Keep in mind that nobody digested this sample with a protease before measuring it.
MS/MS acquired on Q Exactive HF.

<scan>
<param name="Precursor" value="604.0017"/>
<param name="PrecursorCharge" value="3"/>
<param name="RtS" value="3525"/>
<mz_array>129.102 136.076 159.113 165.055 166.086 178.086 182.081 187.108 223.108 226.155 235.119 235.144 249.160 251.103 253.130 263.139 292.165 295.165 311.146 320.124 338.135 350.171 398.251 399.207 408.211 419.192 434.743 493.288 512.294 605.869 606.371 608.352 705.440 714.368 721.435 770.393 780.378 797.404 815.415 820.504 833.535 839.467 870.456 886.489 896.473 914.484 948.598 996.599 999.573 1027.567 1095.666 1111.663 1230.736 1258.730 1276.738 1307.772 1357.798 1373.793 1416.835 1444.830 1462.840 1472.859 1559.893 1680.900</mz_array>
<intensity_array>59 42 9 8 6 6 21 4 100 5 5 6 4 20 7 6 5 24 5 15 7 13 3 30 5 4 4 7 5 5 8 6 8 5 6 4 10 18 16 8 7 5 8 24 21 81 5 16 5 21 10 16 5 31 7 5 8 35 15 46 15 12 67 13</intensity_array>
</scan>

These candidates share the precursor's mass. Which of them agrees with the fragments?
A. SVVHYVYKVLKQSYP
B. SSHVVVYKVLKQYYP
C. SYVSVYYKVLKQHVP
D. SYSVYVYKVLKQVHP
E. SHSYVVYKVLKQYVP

Candidate D, SYSVYVYKVLKQVHP. Count the b and y ions that match: 2 for A, 1 for B, 9 for C, 12 for D and 0 for E.

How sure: 0.99
Annotated peaks:
136.076  Imm-Y
223.108  a2
235.119  y2-H2O
251.103  b2
253.130  y2
320.124  b3-H2O
338.135  b3
350.171  internal-YSV
419.192  b4-H2O
493.288  internal-KQVH
605.869  y10++
608.352  y5
721.435  y6
820.504  y7
948.598  y8
1111.663  y9
1373.793  y11
1472.859  y12
1559.893  y13